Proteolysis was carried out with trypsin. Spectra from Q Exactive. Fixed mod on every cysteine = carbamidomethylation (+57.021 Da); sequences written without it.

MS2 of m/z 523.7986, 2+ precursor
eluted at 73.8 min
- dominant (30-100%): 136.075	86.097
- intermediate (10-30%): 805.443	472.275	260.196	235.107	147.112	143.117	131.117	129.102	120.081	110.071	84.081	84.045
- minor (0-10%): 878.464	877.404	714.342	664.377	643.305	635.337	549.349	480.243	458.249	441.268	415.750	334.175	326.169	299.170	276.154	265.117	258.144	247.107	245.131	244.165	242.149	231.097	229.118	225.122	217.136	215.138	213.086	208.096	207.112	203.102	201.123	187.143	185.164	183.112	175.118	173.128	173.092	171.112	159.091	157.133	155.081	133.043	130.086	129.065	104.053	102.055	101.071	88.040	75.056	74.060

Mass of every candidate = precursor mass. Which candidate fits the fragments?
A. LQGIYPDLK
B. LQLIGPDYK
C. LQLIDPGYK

A
Matching b and y ions: 7 for A, 3 for B and 3 for C.

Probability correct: 99%
Identified fragments:
- 84.045: immonium Q-17
- 84.081: immonium K-17
- 86.097: immonium L/I
- 88.040: immonium D
- 101.071: immonium Q
- 129.102: y1-18
- 130.086: y1-17
- 136.075: immonium Y
- 143.117: internal-GI-28
- 147.112: y1
- 171.112: internal-GI
- 201.123: internal-DL-28
- 213.086: internal-PD
- 225.122: b2-17
- 229.118: internal-DL
- 242.149: b2
- 260.196: y2
- 299.170: b3
- 326.169: internal-PDL
- 334.175: internal-GIY
- 458.249: y8-18(2+)
- 472.275: y4
- 635.337: y5
- 805.443: y7